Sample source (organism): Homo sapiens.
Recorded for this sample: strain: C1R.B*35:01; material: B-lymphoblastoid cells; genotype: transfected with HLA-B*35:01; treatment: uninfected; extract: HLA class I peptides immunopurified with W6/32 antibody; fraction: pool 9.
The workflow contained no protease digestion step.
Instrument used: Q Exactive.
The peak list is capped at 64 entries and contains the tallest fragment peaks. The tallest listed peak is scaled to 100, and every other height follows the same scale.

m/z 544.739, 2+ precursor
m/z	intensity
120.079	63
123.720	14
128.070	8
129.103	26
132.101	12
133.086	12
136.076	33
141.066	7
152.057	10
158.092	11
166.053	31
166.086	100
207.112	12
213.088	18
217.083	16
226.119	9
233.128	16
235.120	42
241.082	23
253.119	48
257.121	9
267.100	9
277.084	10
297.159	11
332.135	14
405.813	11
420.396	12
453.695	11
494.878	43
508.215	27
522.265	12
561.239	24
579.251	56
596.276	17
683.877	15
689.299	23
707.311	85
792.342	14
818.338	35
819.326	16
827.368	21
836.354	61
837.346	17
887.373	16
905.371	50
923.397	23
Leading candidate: HPDASAQESF
Assignment confidence: 99%
Chemical formula: C46H65N13O18 | Matched intensity: 59% | Precursor neutral mass: 1087.463 Da | Residues whose order the peaks leave open: H1-P2, D3-S5
Assigned peaks: 166.09 -> y1, 707.31 -> b7, 120.08 -> F immonium, 836.35 -> b8, 579.25 -> b6, 905.37 -> b9-18, 253.12 -> y2, 235.12 -> b2, 818.34 -> b8-18, 508.22 -> b5, 561.24 -> b6-18, 689.30 -> b7-18, 213.09 -> int(PD), 819.33 -> b8-17, 217.08 -> int(ES), 332.14 -> b3-18